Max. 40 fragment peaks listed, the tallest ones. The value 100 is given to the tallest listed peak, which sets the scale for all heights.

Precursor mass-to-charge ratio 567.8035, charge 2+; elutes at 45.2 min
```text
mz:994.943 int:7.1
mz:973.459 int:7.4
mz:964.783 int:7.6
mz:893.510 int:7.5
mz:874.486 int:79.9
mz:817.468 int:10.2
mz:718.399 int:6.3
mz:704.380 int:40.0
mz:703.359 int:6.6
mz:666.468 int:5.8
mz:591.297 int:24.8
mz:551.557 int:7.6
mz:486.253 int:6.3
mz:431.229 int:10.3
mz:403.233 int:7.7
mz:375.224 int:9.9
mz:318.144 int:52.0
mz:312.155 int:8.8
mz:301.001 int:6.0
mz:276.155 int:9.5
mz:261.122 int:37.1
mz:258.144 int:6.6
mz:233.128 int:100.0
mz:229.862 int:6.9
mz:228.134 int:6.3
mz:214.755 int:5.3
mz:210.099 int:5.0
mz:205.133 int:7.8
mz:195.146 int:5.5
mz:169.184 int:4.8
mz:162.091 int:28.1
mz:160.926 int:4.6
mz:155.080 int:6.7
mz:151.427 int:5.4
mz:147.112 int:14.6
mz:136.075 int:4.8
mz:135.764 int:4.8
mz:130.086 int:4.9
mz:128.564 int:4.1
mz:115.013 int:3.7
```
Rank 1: (+26.02)-YAGIISEVEK
Assignment confidence: 0.85
Modified residues: an acetaldehyde adduct on the N-terminus
Mass error: -3.9 ppm
Backbone bonds with an ion: 7 of 9
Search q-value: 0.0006
Organism: Flavobacterium johnsoniae
Order not fixed by the main ion series: Y1-A2, S6-E7
What each peak is: 233.128 is a(2); 874.486 is y(8); 318.144 is b(3); 704.380 is y(6); 261.122 is b(2); 162.091 is a(1); 591.297 is y(5); 147.112 is y(1); 431.229 is b(4); 817.468 is y(7); 375.224 is y(3); 276.155 is y(2); 403.233 is a(4); 258.144 is y(2)-H2O; 486.253 is y(4)-H2O; 130.086 is y(1)-NH3; 136.075 is imm. Y

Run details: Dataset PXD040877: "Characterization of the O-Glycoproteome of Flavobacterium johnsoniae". The biological material was derived from Flavobacterium johnsoniae UW101. Experimental condition: strain: UW101; extract: SDS-PAGE gel bands, trypsin digest. The peptides come from proteins digested with trypsin. The mass spectrometer was Orbitrap Fusion Lumos.